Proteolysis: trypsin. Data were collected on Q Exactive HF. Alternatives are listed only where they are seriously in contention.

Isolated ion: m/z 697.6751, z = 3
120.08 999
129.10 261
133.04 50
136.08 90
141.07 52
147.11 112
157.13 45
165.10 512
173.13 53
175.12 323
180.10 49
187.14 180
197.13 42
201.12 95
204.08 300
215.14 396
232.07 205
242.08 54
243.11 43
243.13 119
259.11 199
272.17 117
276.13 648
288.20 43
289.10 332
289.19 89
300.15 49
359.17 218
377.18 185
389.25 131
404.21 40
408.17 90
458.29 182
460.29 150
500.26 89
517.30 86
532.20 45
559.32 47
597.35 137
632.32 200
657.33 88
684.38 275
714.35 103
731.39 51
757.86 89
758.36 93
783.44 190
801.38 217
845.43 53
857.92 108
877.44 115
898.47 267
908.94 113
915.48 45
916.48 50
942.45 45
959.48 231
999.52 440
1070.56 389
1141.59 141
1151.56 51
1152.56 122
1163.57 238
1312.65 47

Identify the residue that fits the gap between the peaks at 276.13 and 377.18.
The observed gap, 101.05, agrees with the residue mass of threonine (T), 101.05.

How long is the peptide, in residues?
The peptide has 20 residues.

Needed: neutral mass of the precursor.
Neutral mass = 3 × (m/z − 1.00728) = 2090.003 Da.

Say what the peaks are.
120.08 [immonium F]; 276.13 [b2]; 999.52 [y9]; 215.14 [int TL]; 1070.56 [y10]; 175.12 [y1]; 684.38 [y6]; 898.47 [y8]; 359.17 [b3-H2O]; 801.38 [y16^2]; 259.11 [b2-NH3]; 783.44 [y7]; 377.18 [b3]; 187.14 [int TL-CO]; 460.29 [y4]; 1141.59 [y11]; 597.35 [y5]; 389.25 [y3]; 857.92 [y17^2]; 714.35 [y14^2]; 201.12 [int LS]; 758.36 [y15^2 isotope]; 757.86 [y15^2]; 500.26 [y9^2]; 173.13 [int LS-CO]; 1312.65 [y13]; 288.20 [y2]; 243.11 [int GNA]; 197.13 [int TL-H2O]

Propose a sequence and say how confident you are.
FQTLSSDGNAATDVSHATIR
Estimated confidence: confident
Not ruled out: none close

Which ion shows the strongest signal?
m/z 120.08 is assigned as immonium F, that is, the immonium ion of phenylalanine.

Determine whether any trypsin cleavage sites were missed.
No, none.

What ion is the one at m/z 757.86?
The peak at m/z 757.86 is the ion y15^2, which here means the last 15 residues (SDGNAATDVSHATIR), charge 2+.